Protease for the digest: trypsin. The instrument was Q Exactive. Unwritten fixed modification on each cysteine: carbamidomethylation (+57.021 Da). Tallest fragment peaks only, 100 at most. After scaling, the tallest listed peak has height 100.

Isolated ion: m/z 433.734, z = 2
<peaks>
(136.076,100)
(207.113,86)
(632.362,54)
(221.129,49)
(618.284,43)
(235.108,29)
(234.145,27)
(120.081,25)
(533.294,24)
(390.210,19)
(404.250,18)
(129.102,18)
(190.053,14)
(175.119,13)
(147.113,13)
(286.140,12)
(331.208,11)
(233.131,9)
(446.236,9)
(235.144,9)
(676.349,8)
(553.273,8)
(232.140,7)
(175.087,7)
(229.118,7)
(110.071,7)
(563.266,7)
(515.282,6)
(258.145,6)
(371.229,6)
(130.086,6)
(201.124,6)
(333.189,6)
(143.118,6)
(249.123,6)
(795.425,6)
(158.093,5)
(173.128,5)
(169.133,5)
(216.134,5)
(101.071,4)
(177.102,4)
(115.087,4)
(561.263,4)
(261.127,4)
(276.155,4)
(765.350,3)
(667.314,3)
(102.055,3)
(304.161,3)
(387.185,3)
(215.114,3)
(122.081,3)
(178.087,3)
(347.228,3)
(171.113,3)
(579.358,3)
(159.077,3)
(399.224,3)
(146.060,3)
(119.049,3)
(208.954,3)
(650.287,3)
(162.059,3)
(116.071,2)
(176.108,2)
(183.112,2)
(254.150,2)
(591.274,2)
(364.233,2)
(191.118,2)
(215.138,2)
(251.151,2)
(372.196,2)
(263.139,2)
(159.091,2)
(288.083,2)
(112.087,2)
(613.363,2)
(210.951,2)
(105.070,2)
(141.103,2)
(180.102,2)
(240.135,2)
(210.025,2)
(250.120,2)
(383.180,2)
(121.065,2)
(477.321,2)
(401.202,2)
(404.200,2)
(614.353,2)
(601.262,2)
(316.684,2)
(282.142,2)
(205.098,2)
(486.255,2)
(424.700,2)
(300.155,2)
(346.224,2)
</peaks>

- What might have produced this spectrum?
  AYVEGISK
Certainty: near certain, 99%

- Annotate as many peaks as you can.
  y1 147.113
y2 234.145
y3 347.228
y4 404.250
y5 533.294
y6 632.362
y6++ 316.684
y7 795.425
b2 235.108
y1-H2O 129.102
y1-NH3 130.086
y2-H2O 216.134
y5-H2O 515.282
y5-H2O++ 258.145
y6-H2O 614.353
a2 207.113
int GI-CO 143.118
int GI 171.113
int IS-CO 173.128
int IS-H2O 183.112
int IS 201.124
int VE 229.118
int YV-CO 235.144
int YV 263.139
int VEG 286.140
int EGI 300.155
int EGIS 387.185
int VEGI 399.224
imm. E 102.055
imm. Y 136.076